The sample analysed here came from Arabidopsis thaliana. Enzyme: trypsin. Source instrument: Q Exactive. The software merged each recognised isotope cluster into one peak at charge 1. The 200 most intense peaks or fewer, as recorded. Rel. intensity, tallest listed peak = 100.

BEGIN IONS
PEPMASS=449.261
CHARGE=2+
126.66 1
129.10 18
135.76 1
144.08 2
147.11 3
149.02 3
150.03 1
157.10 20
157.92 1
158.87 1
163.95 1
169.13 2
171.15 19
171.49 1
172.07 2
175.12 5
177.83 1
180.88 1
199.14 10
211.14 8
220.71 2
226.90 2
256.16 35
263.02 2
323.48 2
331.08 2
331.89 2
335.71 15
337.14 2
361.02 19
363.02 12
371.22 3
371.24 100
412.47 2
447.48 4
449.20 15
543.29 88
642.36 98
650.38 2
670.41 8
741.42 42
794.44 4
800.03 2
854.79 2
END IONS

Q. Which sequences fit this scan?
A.
1. GVVVGDPVR, 99%

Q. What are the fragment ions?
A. 175.12 (y1) | 371.24 (y3) | 543.29 (y5) | 642.36 (y6) | 741.42 (y7) | 371.22 (y7^2) | 157.10 (b2) | 256.16 (b3) | 129.10 (a2) | 171.15 (int. VV-28) | 199.14 (int. VV)

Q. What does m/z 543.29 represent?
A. Identity of m/z 543.29: y5 - the last 5 residues (GDPVR), charge 1+.

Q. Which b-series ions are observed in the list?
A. b2 and b3.